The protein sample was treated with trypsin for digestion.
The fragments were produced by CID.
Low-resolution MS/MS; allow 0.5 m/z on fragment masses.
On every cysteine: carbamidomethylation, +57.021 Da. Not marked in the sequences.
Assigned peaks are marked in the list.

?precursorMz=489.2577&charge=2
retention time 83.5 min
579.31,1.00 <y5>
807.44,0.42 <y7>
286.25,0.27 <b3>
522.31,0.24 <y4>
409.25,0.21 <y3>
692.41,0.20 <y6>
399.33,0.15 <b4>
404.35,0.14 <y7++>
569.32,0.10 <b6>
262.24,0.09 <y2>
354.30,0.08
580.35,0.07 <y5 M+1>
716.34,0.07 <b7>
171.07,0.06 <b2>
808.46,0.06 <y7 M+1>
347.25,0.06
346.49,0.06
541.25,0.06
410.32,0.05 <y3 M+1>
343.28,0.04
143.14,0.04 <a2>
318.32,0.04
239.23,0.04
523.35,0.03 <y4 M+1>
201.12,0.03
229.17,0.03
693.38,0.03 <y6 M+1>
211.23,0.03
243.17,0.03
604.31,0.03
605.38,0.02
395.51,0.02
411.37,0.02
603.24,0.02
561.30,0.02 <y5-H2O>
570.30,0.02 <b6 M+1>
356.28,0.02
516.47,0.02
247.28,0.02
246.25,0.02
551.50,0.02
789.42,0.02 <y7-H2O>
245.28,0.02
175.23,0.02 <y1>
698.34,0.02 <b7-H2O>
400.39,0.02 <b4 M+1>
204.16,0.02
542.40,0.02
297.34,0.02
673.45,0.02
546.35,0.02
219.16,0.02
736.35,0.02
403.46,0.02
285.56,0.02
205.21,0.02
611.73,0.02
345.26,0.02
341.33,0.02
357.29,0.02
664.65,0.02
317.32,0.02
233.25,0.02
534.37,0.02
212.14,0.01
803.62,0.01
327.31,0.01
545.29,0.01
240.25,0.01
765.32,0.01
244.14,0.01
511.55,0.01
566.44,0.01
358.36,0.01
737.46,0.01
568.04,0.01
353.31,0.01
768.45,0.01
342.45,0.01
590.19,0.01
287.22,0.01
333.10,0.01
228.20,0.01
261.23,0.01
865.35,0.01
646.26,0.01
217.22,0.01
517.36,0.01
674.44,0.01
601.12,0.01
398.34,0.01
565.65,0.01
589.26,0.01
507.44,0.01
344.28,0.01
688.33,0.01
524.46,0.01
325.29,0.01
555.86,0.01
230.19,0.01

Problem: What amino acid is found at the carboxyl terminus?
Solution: Arginine, R.

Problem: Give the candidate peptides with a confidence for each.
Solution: GIDLGLM(ox)SR, 99%

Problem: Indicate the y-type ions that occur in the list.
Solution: y1, y2, y3, y4, y5, y6 and y7.

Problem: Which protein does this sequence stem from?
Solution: Endonuclease/exonuclease/phosphatase domain-containing protein (Bd2360, Q6MKM8, Bdellovibrio bacteriovorus), residues 163 to 171.